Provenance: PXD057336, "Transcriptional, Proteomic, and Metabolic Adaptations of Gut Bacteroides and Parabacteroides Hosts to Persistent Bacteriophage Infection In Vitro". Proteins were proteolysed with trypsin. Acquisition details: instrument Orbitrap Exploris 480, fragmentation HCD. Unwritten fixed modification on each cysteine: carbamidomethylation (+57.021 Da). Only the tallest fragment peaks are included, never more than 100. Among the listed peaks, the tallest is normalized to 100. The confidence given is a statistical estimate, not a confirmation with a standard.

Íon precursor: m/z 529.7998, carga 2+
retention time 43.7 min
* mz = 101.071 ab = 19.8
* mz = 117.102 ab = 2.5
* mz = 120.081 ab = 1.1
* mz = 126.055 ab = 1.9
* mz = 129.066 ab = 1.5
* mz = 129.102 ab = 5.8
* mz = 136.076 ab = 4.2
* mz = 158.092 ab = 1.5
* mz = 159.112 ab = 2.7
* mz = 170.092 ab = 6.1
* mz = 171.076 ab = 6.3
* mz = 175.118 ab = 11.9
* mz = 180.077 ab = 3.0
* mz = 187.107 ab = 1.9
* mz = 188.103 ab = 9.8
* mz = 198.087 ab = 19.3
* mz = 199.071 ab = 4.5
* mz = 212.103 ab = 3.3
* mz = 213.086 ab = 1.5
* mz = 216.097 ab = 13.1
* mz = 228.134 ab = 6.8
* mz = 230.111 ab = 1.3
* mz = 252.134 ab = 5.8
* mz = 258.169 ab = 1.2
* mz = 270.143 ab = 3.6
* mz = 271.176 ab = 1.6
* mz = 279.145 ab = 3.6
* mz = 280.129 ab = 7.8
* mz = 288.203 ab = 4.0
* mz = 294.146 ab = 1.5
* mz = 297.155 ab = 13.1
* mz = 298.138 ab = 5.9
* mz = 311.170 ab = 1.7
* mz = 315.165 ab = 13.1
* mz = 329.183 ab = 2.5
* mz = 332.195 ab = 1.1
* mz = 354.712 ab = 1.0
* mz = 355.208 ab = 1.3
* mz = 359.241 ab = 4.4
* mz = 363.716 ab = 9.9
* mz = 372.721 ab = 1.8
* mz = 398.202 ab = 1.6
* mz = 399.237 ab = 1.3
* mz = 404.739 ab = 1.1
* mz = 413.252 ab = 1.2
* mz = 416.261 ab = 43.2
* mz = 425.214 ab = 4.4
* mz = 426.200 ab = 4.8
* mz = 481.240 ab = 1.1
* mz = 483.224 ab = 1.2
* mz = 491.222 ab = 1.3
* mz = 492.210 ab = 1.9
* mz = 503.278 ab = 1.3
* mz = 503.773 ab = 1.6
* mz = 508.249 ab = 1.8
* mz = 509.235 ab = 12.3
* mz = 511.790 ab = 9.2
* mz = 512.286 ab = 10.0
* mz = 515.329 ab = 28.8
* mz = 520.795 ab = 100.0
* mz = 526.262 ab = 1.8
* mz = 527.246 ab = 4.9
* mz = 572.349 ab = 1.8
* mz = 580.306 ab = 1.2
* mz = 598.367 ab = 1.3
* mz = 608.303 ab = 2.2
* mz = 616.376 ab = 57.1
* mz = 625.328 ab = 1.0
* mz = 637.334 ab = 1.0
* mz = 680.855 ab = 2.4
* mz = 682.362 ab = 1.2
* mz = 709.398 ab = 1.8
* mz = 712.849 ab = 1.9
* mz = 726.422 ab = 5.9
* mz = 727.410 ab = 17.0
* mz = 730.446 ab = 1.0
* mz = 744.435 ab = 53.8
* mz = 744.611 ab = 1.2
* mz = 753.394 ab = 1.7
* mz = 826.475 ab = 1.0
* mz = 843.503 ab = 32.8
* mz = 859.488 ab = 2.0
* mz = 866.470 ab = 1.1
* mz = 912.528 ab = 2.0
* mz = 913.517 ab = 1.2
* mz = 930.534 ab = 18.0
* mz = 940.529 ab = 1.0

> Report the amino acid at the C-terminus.
Arginine (R).

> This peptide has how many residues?
Residue count: 10.

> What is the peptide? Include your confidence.
  QSVQTVGAIR (0.99)

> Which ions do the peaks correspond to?
y1 175.118, y2 288.203, y3 359.241, y4 416.261, y5 515.329, y5 2+ 258.169, y6 616.376, y7 744.435, y7 2+ 372.721, y8 843.503, y9 930.534, b2 216.097, b3 315.165, y1-NH3 158.092, y2-NH3 271.176, y4-NH3 399.237, y6-H2O 598.367, y7-H2O 726.422, y7-NH3 727.410, y7-H2O 2+ 363.716, y8-NH3 826.475, y8-H2O 2+ 413.252, y9-H2O 912.528, y9-NH3 913.517, b2-H2O 198.087, b2-NH3 199.071, b3-H2O 297.155, b3-NH3 298.138, b4-H2O 425.214, b4-NH3 426.200, b5-H2O 526.262, b5-NH3 527.246, b6-H2O 625.328, b8-H2O 753.394, b9-H2O 866.470, a1 101.071, a2 188.103, parent-H2O 2+ 520.795, internal GA 129.066, internal SV-CO 159.112, internal SV 187.107, internal QT-H2O 212.103, internal VQ 228.134, internal QT 230.111, internal VQT-H2O 311.170, internal VQT 329.183

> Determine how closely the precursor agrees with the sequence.
That is an error of -2.8 ppm, since the calculated m/z is 529.8013.